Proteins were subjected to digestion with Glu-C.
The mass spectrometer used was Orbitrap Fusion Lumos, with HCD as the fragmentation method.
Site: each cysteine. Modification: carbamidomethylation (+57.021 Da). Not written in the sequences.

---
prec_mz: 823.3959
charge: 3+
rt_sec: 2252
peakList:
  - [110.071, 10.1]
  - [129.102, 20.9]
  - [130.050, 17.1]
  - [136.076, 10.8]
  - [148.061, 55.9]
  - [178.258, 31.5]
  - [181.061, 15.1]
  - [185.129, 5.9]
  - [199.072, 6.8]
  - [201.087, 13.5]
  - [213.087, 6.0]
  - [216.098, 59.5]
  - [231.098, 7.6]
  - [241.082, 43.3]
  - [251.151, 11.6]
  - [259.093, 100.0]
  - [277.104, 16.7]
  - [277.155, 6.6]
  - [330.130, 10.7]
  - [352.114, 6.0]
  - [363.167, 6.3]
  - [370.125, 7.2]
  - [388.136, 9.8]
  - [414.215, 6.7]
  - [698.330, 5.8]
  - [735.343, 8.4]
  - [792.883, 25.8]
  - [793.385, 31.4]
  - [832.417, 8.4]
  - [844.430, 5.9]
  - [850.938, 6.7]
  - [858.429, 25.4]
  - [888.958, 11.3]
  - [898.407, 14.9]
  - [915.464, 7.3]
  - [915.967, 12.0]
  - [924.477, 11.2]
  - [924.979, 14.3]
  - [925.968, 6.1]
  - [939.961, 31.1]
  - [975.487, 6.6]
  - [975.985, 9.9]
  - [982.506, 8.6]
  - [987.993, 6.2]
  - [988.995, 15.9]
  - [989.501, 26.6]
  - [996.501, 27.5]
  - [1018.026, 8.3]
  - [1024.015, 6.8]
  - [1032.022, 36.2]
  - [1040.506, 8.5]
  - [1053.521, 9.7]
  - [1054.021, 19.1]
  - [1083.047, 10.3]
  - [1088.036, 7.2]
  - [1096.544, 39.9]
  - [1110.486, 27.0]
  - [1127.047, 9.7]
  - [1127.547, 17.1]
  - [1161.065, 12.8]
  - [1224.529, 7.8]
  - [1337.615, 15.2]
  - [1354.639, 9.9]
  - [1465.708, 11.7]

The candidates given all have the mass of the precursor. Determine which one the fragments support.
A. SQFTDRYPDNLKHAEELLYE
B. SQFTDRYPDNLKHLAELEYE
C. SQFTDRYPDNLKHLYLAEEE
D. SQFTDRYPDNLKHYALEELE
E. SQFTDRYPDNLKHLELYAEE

C: SQFTDRYPDNLKHLYLAEEE.

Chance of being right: 99%
Identified fragments: immonium H (110.07), y1-H2O (130.05), immonium Y (136.08), y1 (148.06), int. LA (185.13), b2-NH3 (199.07), int. AE (201.09), int. PD (213.09), b2 (216.10), int. HL (251.15), y2-H2O (259.09), y2 (277.10), int. LY (277.16), int. AEE (330.13), b3 (363.17), y3-H2O (388.14), int. HLY (414.22), b6 (735.34), b13-H2O++ (792.88), b13-H2O++ isotope (793.39), b14++ (858.43), b7 (898.41), b15++ (939.96), b16-NH3++ (987.99), b16++ (996.50), b17++ (1032.02), y17++ (1053.52), y17++ isotope (1054.02), b18-NH3++ (1088.04), b18++ (1096.54), b9 (1110.49), y18++ (1127.05), y18++ isotope (1127.55), b19++ (1161.07), b10 (1224.53), b11 (1337.62), b12 (1465.71)